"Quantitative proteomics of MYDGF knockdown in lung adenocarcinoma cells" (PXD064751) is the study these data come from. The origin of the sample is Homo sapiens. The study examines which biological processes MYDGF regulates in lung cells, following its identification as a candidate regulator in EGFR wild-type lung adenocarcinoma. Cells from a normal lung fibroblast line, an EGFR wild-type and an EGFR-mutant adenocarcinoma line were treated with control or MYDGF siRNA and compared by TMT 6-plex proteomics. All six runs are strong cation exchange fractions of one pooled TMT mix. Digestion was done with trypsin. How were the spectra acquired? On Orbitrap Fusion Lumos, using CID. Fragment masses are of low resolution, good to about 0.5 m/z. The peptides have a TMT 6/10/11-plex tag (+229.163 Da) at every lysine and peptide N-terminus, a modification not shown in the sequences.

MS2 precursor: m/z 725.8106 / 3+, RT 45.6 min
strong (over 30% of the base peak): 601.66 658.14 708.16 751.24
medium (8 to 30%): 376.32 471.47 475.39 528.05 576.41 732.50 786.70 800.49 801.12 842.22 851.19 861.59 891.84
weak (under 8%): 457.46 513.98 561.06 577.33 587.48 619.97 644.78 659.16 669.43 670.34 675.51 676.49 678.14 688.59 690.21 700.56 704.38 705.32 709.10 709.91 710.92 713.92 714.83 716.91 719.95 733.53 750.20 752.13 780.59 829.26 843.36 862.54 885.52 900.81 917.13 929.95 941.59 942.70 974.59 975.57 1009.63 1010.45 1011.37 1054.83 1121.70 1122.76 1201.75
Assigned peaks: 376.32 -> y1 +K | 475.39 -> y2 +V | 576.41 -> y3 +T | 675.51 -> y4 +V | 732.50 -> y5 +G | 861.59 -> y6 +E | 974.59 -> y7 +L | 1121.70 -> y8 +F | 471.47 -> b5++ | 1054.83 -> b6 +I | 528.05 -> b6++ | 601.66 -> b7++ +F | 658.14 -> b8++ +L | 751.24 -> b10++ +EG | 800.49 -> b11++ +V | 851.19 -> b12++ +T | 900.81 -> b13++ +V | 842.22 -> b12-H2O++ | 891.84 -> b13-H2O++ | 577.33 -> y3 13C | 676.49 -> y4 13C | 733.53 -> y5 13C | 862.54 -> y6 13C | 975.57 -> y7 13C | 1122.76 -> y8 13C
Likeliest peptide: LKLGAIFLEGVTVK
Confidence in the match: very strong
Monoisotopic mass: 2174.4011 Da; Error: +4.1 ppm; Backbone bonds with an ion: 9 of 13; Source protein: mRNA-capping enzyme (RNGTT, O60942); Position in protein: 226-239; Organism: Homo sapiens; Precursor neutral mass: 2174.410 Da